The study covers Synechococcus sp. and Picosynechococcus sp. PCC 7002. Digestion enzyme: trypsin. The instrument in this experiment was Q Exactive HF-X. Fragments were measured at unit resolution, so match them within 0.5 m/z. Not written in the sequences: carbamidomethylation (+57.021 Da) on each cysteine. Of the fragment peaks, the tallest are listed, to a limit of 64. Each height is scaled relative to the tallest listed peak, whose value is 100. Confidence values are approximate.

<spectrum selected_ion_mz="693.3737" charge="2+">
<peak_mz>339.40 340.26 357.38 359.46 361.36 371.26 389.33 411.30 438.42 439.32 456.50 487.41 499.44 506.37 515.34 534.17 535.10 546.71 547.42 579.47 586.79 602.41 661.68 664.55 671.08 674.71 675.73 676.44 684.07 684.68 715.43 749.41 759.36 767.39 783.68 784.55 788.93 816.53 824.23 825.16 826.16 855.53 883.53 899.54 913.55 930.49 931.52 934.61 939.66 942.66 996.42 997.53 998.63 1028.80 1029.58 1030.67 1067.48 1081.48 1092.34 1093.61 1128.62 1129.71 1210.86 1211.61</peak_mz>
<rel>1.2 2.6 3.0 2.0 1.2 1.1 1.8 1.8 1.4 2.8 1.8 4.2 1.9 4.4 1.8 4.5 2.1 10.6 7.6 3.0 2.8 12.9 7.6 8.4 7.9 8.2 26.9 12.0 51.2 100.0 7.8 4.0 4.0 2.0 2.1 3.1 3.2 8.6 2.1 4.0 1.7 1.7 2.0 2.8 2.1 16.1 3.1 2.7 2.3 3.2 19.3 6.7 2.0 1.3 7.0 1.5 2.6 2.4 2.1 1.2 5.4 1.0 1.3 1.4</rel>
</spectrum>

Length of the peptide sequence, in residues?
A total of 12 residues.

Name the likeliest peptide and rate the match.
QEVVNTIDQALR
Conf.: 0.99
Not ruled out: none close

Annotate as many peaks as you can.
487.41: y(4)
602.41: y(5) +D
715.43: y(6) +I
816.53: y(7) +T
930.49: y(8) +N
1029.58: y(9) +V
1128.62: y(10) +V
784.55: b(7)
899.54: b(8) +D
1211.61: b(11) +QAL
913.55: y(8)-NH3
340.26: b(3)-NH3
439.32: b(4)-NH3
1081.48: b(10)-NH3
684.68: prec-H2O²⁺
931.52: y(8) M+1
1030.67: y(9) M+1
1129.71: y(10) M+1

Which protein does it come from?
Nucleotide-binding protein SYNPCC7002_A1983 (SYNPCC7002_A1983, B1XHQ1, Picosynechococcus sp.), residues 16 to 27.